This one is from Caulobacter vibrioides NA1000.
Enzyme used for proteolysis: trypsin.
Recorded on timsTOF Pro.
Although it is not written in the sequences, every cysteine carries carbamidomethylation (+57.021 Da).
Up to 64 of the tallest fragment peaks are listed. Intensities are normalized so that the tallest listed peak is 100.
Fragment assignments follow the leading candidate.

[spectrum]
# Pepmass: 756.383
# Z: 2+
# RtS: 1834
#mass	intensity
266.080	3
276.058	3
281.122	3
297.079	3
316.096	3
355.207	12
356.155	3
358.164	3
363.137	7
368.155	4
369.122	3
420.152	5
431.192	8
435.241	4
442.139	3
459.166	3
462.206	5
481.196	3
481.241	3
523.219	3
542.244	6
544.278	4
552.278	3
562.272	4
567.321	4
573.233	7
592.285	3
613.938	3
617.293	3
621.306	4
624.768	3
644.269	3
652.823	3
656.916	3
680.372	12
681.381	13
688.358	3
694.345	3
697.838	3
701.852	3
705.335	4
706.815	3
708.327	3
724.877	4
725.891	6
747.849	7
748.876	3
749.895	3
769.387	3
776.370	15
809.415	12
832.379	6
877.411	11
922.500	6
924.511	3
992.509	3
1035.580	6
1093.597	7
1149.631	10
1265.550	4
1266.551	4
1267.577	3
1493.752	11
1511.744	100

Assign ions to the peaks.
355.207 is y3+; 680.372 is y6+; 809.415 is y7+; 922.500 is y8+; 1035.580 is y9+; 1149.631 is y11+; 363.137 is b3+; 420.152 is b4+; 832.379 is b8+; 356.155 is b4-CH4SO+; 459.166 is b5-H2O+; 573.233 is b6-NH3+; 1511.744 is parent+

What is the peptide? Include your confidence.
M(ox)SQGGLLEPLDHAK [0.99]

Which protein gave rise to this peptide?
Putrescine-binding periplasmic protein (CCNA_03239, A0A0H3CBV6), residues 110 to 123.

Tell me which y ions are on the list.
y3, y6, y7, y8, y9 and y11.

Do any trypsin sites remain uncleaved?
No missed sites.

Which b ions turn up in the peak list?
b3, b4 and b8.